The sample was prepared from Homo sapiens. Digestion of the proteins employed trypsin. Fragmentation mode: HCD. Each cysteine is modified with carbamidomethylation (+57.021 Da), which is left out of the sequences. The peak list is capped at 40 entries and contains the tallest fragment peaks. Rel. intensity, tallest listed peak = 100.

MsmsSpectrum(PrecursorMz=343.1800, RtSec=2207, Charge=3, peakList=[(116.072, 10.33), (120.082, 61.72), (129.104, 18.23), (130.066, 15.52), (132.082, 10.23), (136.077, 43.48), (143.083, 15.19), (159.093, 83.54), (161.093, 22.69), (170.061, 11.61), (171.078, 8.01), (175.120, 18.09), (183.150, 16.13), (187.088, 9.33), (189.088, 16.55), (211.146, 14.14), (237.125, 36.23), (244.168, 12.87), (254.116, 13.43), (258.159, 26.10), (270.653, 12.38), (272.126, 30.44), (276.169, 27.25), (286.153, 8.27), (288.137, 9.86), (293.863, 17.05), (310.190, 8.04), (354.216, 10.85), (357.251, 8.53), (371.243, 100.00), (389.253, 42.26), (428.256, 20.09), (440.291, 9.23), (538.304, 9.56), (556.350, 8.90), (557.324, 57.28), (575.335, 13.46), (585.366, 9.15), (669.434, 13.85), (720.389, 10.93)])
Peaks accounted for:
175.120  y1
276.169  y2
389.253  y3
575.335  y4
189.088  b2
258.159  y2-H2O
371.243  y3-H2O
557.324  y4-H2O
720.389  y5-H2O
171.078  b2-H2O
272.126  b3-H2O
161.093  a2
136.077  Y immonium
159.093  W immonium
Likeliest peptide: TSTYWLTR, near certain
Modified residues: none | Mass error: +4.6 ppm | Matched intensity: 56% | Bonds covered: 5 of 7 | Organism: Homo sapiens | Precursor neutral mass: 1026.518 Da | Order taken from the database: T1-S2, T3-Y4